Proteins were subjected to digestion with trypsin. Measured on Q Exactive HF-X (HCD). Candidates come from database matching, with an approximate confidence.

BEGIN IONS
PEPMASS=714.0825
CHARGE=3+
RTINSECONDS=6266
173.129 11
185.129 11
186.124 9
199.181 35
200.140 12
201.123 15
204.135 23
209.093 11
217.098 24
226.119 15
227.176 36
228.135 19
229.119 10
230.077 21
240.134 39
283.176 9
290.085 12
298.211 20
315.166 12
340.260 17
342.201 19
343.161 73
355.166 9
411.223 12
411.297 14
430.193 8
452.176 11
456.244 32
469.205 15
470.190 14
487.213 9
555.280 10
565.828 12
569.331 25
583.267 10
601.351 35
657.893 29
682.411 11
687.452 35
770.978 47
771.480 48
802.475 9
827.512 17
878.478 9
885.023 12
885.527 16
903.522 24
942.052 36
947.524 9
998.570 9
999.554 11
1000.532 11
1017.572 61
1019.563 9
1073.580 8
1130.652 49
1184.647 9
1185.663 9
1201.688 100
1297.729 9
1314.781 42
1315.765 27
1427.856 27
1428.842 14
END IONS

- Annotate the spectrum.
  204.14 [y2 +GK] | 687.45 [y6] | 802.48 [y7 +D] | 903.52 [y8 +T] | 1017.57 [y9 +N] | 1130.65 [y10 +L] | 565.83 [y10(2+)] | 1201.69 [y11 +A] | 601.35 [y11(2+)] | 1314.78 [y12 +I] | 657.89 [y12(2+)] | 1427.86 [y13 +L] | 770.98 [y14(2+) +I] | 827.51 [y15(2+) +I] | 885.02 [y16(2+) +D] | 942.05 [y17(2+) +N] | 487.21 [b5] | 186.12 [y2-18] | 201.12 [y4-17(2+)] | 885.53 [y8-18] | 999.55 [y9-18] | 1000.53 [y9-17] | 1184.65 [y11-17] | 1297.73 [y12-17] | 240.13 [b3-18] | 355.17 [b4-17] | 469.21 [b5-18] | 470.19 [b5-17] | 583.27 [b6-17] | 185.13 [internal-IA] | 199.18 [internal-II-28] | 200.14 [internal-IN-28] | 227.18 [internal-II] | 228.14 [internal-IN] | 229.12 [internal-DI] | 230.08 [internal-ND] | 298.21 [internal-LIA] | 315.17 [internal-SIN] | 340.26 [internal-IIL] | 342.20 [internal-DII] | 343.16 [internal-IND] | 411.30 [internal-ILIA] | 430.19 [internal-SIND] | 456.24 [internal-INDI] | 771.48 [y14(2+) iso1]

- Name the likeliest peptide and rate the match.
  GSINDIILIALNTDLRTIGK (confidence 99%)

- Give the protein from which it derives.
  Tudor domain-containing protein 3 (Tdrd3, Q91W18), residues 31 to 50.

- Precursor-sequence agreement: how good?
  Calc. m/z 714.0827, error -0.3 ppm.